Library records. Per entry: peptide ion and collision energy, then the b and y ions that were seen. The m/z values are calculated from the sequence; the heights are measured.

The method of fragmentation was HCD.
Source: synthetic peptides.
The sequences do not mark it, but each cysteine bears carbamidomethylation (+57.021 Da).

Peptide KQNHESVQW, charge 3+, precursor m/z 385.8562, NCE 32
205.097 75 y1
254.635 28 b4 2+
257.161 6 b2
319.156 52 b5 2+
362.672 100 b6 2+
412.206 17 b7 2+
508.263 46 b4
637.305 16 b5
724.337 44 b6
823.406 16 b7

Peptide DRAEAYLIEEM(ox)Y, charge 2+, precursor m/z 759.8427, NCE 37
182.081 16 y1
272.135 6 b2
329.117 38 y2
343.172 3 b3
353.661 3 b6 2+
410.203 6 b7 2+
458.159 2 y3
466.745 1 b8 2+
472.215 16 b4
543.252 14 b5
706.315 49 b6
819.400 100 b7
932.484 40 b8
1061.526 33 b9
1190.569 17 b10

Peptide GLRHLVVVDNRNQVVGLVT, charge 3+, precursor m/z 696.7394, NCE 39
110.071 18 immonium H
120.066 36 y1
171.113 13 b2
219.134 29 y2
232.640 2 b4 2+
289.182 11 b5 2+
327.214 36 b3
338.716 25 b6 2+
388.250 21 b7 2+
437.785 5 b8 2+
464.273 16 b4
495.298 2 b9 2+
552.320 4 b10 2+
577.357 18 b5
630.370 12 b11 2+
657.362 3 y12 2+
676.425 28 b6
687.392 31 b12 2+
751.421 74 b13 2+
775.494 15 b7
800.955 32 b14 2+
850.489 16 b15 2+
874.562 9 b8
879.000 100 b16 2+
881.502 5 y16 2+
935.542 16 b17 2+
989.589 66 b9

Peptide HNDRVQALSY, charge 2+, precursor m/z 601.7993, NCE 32
182.081 26 y1
252.109 10 b2
269.113 32 y2
311.656 1 b5 2+
367.136 2 b3
375.686 64 b6 2+
382.197 1 y3
411.204 100 b7 2+
467.746 47 b8 2+
511.262 30 b9 2+
523.237 6 b4
622.306 4 b5
750.364 15 b6
821.401 43 b7
836.462 5 y7
934.485 25 b8
951.489 14 y8
1021.517 5 b9
1065.532 34 y9

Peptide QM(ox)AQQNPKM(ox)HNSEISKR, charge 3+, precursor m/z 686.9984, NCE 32
175.119 42 y1
276.101 35 b2
390.246 24 y3
485.757 34 y8 2+
503.330 19 y4
559.275 32 y9 2+
671.848 80 y11 2+
719.405 52 y6
728.870 67 y12 2+
833.448 54 y7
892.447 100 y15 2+
970.506 40 y8

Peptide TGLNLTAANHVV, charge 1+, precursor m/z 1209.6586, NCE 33
272.160 20 b3
354.214 75 y3
386.203 51 b4
468.257 36 y4
499.287 30 b5
539.294 37 y5
610.331 26 y6
742.409 32 b8
993.511 100 b10
1092.580 47 b11